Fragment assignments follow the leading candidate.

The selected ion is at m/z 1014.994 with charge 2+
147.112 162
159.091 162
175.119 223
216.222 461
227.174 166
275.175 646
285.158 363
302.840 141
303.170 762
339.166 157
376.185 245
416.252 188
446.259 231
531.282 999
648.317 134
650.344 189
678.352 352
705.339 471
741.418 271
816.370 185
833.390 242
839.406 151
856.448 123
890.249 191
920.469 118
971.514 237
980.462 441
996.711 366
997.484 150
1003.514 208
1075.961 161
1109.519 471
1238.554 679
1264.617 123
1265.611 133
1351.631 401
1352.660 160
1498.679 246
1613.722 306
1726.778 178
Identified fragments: 147.11 (y1), 275.18 (a2), 285.16 (b2-18), 303.17 (b2), 376.19 (FLD internal), 416.25 (b3), 446.26 (y4), 531.28 (b4), 648.32 (y6), 678.35 (b5), 705.34 (y7), 816.37 (y8-17), 833.39 (y8), 920.47 (b7), 980.46 (y9), 1109.52 (y10), 1238.55 (y11), 1351.63 (y12), 1498.68 (y13), 1613.72 (y14)
Putative IDs:
* [+42.0106]-LFLDFLEEFQGSDGEIK, 0.85
Chemical formula: C94H137N19O31; Intensity explained: 66%; Cleavages seen: 12 of 16; From protein: DNA replication licensing factor MCM6 (Mcm6, P97311); Protein's organism: Mus musculus

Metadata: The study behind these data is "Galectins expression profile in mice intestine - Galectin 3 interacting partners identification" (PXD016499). Biological source: Mus musculus. The study asks whether glycolipid- and galectin-driven (GL-Lect) endocytosis operates in mouse intestinal enterocytes. Galectins in jejunum enterocyte lysates were enriched with lactose beads and identified by MS. His-tagged galectin-3 bound to jejunum (versus PBS alone) was pulled down with Ni-NTA to identify its binding partners. Experimental condition: strain: C57BL/6; material: jejunum enterocytes. Digestion: trypsin. The fragments were produced by HCD.